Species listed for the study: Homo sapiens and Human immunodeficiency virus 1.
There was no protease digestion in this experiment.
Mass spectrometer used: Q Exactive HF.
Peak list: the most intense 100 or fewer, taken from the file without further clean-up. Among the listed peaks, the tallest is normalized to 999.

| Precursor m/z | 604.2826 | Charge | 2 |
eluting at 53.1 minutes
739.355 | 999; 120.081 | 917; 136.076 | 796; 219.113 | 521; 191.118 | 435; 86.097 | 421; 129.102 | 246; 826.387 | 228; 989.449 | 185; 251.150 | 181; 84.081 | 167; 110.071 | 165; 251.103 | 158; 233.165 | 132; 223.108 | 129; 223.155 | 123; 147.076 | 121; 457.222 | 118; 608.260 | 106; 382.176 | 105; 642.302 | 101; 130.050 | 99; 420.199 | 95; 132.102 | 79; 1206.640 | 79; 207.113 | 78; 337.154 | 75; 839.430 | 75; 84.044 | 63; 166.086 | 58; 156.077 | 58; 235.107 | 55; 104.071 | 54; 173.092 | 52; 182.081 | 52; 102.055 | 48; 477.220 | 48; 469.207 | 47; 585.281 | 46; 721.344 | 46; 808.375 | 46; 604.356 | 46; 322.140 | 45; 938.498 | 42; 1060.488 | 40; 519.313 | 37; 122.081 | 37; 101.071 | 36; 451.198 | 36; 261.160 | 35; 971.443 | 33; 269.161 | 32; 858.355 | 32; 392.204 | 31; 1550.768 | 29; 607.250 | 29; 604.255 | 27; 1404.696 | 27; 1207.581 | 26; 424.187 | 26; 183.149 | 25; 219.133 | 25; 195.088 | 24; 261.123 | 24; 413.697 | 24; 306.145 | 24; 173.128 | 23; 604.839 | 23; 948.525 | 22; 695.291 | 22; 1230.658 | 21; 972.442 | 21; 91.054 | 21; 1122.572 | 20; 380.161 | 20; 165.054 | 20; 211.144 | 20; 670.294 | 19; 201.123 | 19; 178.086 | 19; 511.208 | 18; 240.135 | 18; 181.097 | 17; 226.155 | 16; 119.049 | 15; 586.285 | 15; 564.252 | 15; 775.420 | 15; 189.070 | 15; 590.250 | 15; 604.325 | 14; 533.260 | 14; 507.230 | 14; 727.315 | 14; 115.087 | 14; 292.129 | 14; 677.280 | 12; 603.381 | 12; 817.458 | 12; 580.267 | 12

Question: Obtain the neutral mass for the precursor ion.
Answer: M = (m/z − 1.00728) × 2 = 1206.551 Da.

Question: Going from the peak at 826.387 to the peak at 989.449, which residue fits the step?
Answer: The spacing of 163.062 matches tyrosine (Y), whose residue mass is 163.063.

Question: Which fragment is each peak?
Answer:
m/z 86.097: Imm-L/I
m/z 110.071: Imm-H
m/z 120.081: Imm-F
m/z 132.102: y1
m/z 136.076: Imm-Y
m/z 189.070: int GM
m/z 191.118: a2
m/z 195.088: int HG
m/z 207.113: int AY-CO
m/z 219.113: b2
m/z 223.108: int YS-CO
m/z 235.107: int AY
m/z 251.103: int YS
m/z 322.140: int AYS
m/z 382.176: b3
m/z 413.697: y9²⁺
m/z 420.199: int PGGAH
m/z 451.198: b4-H2O
m/z 457.222: y4
m/z 469.207: b4
m/z 477.220: int PGGAHG
m/z 585.281: y6
m/z 586.285: y6 iso1
m/z 642.302: y7
m/z 739.355: y8
m/z 808.375: y9-H2O
m/z 826.387: y9
m/z 971.443: y10-H2O
m/z 972.442: y10-H2O iso1
m/z 989.449: y10
m/z 1060.488: y11

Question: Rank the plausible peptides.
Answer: FAYSPGGAHGML [99%]